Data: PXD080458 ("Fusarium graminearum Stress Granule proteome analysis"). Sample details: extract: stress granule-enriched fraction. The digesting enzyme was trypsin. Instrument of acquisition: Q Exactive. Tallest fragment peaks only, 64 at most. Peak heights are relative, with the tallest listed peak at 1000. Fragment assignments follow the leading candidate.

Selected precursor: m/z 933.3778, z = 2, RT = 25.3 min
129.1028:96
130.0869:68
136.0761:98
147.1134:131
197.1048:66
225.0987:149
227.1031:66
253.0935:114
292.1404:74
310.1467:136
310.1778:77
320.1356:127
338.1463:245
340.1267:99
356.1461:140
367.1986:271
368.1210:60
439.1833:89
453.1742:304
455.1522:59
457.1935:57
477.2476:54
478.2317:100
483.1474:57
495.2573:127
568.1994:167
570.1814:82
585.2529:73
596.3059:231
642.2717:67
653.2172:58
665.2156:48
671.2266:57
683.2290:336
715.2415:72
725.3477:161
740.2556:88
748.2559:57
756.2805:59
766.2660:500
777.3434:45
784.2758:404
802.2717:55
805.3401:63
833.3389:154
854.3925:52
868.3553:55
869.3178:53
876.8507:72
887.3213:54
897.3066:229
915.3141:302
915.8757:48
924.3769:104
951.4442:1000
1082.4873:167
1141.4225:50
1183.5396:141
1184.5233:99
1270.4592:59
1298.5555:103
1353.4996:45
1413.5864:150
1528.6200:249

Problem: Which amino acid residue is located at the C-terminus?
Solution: Residue: lysine (K).

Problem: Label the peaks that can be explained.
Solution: 147.1134 (y1 +K), 310.1778 (y2 +Y), 367.1986 (y3 +G), 495.2573 (y4 +Q), 596.3059 (y5 +T), 725.3477 (y6 +E), 854.3925 (y7 +E), 951.4442 (y8 +P), 1082.4873 (y9 +M), 1183.5396 (y10 +T), 1298.5555 (y11 +D), 1413.5864 (y12 +D), 1528.6200 (y13 +D), 833.3389 (y14²⁺ +H), 876.8507 (y15²⁺ +S), 338.1463 (b3 +(+42.01)-ASH), 453.1742 (b4 +D), 568.1994 (b5 +D), 683.2290 (b6 +D), 784.2758 (b7 +T), 915.3141 (b8 +M), 1141.4225 (b10 +PE), 1270.4592 (b11 +E), 129.1028 (y1-H2O), 130.0869 (y1-NH3), 477.2476 (y4-H2O), 478.2317 (y4-NH3), 320.1356 (b3-H2O), 665.2156 (b6-H2O), 766.2660 (b7-H2O), 897.3066 (b8-H2O), 1353.4996 (b12-H2O), 756.2805 (a7), 887.3213 (a8), 924.3769 (precursor-H2O²⁺), 197.1048 (internal-SH-CO), 225.0987 (internal-SH), 227.1031 (internal-PE), 253.0935 (internal-HD), 340.1267 (internal-SHD), 356.1461 (internal-PEE), 368.1210 (internal-HDD), 455.1522 (internal-SHDD), 457.1935 (internal-PEET), 483.1474 (internal-HDDD), 585.2529 (internal-PEETQ), 642.2717 (internal-PEETQG), 136.0761 (imm Y)

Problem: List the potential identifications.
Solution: (+42.01)-ASHDDDTMPEETQGYK [high]

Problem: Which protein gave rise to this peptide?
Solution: Rho GDP-dissociation inhibitor (FUG_LOCUS337095, A0A2H3HAJ3, Gibberella zeae), residues 2 to 17.

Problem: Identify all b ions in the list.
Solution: b3, b4, b5, b6, b7, b8, b10 and b11.